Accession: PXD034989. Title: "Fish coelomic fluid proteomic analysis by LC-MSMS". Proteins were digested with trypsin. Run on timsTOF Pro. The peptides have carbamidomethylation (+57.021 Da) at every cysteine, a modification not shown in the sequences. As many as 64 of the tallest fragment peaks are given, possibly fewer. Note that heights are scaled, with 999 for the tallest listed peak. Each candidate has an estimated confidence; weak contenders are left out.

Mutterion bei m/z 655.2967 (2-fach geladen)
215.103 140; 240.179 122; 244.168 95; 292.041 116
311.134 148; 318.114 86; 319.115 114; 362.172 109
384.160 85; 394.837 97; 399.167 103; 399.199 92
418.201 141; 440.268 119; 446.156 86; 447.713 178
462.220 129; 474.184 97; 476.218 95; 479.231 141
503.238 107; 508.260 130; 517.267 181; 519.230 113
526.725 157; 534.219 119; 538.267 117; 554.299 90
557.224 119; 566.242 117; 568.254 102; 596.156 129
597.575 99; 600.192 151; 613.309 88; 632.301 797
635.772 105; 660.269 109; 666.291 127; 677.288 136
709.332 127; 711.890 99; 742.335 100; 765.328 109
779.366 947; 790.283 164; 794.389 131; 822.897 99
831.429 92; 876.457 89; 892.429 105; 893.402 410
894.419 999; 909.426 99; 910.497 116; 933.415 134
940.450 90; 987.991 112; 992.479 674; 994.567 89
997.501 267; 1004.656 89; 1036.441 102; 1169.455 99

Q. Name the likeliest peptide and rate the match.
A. GMEVNFDVQDR, 0.99

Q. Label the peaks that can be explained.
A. 318.11 b(3) | 362.17 int. FDV | 399.17 b(4)-H2O | 418.20 y(3) | 517.27 y(4) | 632.30 y(5) | 660.27 b(6)-H2O | 779.37 y(6) | 893.40 y(7) | 992.48 y(8)

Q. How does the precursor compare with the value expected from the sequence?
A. The theoretical value, m/z 655.2957, yields a relative error of +1.5 ppm.

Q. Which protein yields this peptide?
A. Metalloendopeptidase (LOC116041850, A0A8C9YZX4, Sander lucioperca), residues 187 to 197.

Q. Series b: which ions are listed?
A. b3.

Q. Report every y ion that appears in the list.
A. y3, y4, y5, y6, y7 and y8.